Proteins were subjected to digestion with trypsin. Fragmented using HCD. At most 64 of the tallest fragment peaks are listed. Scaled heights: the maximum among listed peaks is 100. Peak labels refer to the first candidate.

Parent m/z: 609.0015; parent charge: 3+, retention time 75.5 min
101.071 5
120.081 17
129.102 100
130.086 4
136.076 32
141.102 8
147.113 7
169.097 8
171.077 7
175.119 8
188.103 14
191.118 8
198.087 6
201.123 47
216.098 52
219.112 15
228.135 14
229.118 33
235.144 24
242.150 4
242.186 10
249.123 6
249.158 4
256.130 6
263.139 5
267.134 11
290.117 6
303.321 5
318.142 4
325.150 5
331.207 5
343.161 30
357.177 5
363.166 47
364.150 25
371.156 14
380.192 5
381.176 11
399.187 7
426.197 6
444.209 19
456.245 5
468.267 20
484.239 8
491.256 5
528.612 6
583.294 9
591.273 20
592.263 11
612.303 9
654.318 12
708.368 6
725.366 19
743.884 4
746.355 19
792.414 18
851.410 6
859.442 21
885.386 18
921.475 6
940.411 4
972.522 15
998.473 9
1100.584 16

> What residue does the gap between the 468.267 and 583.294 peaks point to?
Gap 115.027: aspartate (D), residue mass 115.027.

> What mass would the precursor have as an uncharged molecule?
Taking the proton mass 1.00728 off the m/z and then multiplying by 3 gives 1823.983 Da.

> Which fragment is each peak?
  175.12 y1 +R
  331.21 y3 +GV
  468.27 y4 +H
  583.29 y5 +D
  746.36 y6 +Y
  859.44 y7 +L
  972.52 y8 +I
  1100.58 y9 +Q
  708.37 y12^2 +SDI
  743.88 y13^2 +A
  792.41 y14^2 +P
  528.61 y14^3
  242.19 b2 +LK
  249.16 b5^2 +PAS
  256.13 int(PAS)
  357.18 int(DIQ)
  371.16 int(PASD)
  444.21 int(SDIQ)
  484.24 int(PASDI)
  612.30 int(PASDIQ)
  101.07 imm. Q
  136.08 imm. Y

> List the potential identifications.
LKPASDIQILYDHGVR 0.99